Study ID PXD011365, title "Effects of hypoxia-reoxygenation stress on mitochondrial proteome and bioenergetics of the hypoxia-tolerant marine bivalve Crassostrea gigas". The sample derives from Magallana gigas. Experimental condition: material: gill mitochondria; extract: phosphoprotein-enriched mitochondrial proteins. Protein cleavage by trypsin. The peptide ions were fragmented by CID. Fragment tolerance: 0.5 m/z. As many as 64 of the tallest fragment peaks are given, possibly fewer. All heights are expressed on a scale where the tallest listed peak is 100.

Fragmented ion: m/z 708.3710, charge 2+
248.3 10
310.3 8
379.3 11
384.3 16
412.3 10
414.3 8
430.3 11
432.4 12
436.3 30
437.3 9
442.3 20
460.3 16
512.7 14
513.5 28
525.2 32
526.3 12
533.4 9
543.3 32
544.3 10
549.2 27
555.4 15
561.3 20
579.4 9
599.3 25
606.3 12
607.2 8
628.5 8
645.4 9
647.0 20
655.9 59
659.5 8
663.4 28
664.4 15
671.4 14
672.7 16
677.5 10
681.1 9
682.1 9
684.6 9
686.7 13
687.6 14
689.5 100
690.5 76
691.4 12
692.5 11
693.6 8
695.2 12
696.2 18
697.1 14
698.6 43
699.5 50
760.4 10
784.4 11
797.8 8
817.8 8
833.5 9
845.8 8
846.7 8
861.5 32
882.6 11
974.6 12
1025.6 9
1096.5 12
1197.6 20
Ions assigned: {"y7": 760.4, "y8 +T": 861.5, "y9 +L": 974.6, "b4": 442.3, "b5 +L": 555.4, "b7 +TQ": 784.4, "b11": 1197.6, "a4": 414.3, "prec-H2O(2+)": 699.5}
Match: VNEVLTQNADLLS 0.90
Calculated mass: 1414.7304 Da | Precursor error: -2.1 ppm | Backbone bonds with an ion: 5 of 12 | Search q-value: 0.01 | Neutral mass: 1414.727 Da